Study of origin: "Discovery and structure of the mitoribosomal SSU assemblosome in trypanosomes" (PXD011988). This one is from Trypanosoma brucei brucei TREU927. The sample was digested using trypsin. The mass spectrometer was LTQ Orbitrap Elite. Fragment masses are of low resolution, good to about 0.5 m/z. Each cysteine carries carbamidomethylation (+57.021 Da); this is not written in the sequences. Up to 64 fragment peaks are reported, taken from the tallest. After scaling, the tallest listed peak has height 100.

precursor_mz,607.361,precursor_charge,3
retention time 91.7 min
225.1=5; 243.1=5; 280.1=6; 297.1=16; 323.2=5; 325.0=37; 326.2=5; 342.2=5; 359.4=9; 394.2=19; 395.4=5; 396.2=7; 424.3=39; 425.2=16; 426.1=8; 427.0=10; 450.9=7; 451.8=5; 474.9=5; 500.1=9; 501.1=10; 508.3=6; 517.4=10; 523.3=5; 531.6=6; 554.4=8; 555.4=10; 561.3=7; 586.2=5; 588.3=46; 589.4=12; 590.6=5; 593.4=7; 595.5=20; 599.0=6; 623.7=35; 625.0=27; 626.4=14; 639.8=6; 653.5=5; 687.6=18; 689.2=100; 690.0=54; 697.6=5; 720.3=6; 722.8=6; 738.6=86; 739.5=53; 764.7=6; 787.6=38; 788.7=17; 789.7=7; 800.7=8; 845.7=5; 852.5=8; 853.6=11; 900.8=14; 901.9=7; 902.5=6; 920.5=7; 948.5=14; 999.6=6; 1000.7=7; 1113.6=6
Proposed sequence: TTLGLAYSILPAFLLAR - strong
Formula: C87H142N20O22
Calculated mass: 1819.0608 Da
Intensity explained: 15%
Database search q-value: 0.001
Source protein: Uncharacterized protein (Tb11.57.0003, Q386U0)
Position in protein: 30-46
Neutral mass: 1819.061 Da
Order taken from the database: T1-Y7, S8-I9, P11-L14, L15-R17
Labelled peaks: 359.4 = y3, 394.2 = y7(2+), 450.9 = y8(2+), 517.4 = b10(2+), 720.3 = b7, 787.6 = y7, 788.7 = y7 isotope, 900.8 = y8, 901.9 = y8 isotope, 902.5 = b9-18, 920.5 = b9